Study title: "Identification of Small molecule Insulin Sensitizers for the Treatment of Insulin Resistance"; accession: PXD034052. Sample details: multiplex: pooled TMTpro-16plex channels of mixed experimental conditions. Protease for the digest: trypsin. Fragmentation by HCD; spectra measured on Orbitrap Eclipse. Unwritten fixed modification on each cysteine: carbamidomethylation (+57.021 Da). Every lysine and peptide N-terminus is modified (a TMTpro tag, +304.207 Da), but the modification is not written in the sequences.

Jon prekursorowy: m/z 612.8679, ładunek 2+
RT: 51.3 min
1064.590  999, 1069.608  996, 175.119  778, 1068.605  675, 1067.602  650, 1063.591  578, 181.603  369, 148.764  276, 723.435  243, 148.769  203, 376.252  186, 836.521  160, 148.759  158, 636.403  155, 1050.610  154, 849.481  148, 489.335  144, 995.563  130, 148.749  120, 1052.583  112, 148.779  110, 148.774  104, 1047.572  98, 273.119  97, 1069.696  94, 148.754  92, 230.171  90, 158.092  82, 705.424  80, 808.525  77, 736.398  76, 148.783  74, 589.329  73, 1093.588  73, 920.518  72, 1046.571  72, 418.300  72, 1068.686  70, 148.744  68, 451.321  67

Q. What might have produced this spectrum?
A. ALFSLVDR
Confidence: secure

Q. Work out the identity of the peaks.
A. y(1) = 175.119, b(4) = 723.435, b(1) = 376.252, b(5) = 836.521, b(3) = 636.403, b(7) = 1050.610, y(7) = 849.481, b(2) = 489.335, y(2)-NH3 = 273.119, y(1)-NH3 = 158.092, b(4)-H2O = 705.424, a(5) = 808.525, y(6) = 736.398, y(5) = 589.329

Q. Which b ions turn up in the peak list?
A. b1, b2, b3, b4, b5 and b7.

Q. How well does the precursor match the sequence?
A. theoretical_mz=612.8672; error=+1.1 ppm.

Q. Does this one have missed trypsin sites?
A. The peptide contains none.

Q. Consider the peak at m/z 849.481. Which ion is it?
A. The peak at m/z 849.481 belongs to y(7), i.e. the last 7 residues (LFSLVDR), charge 1+.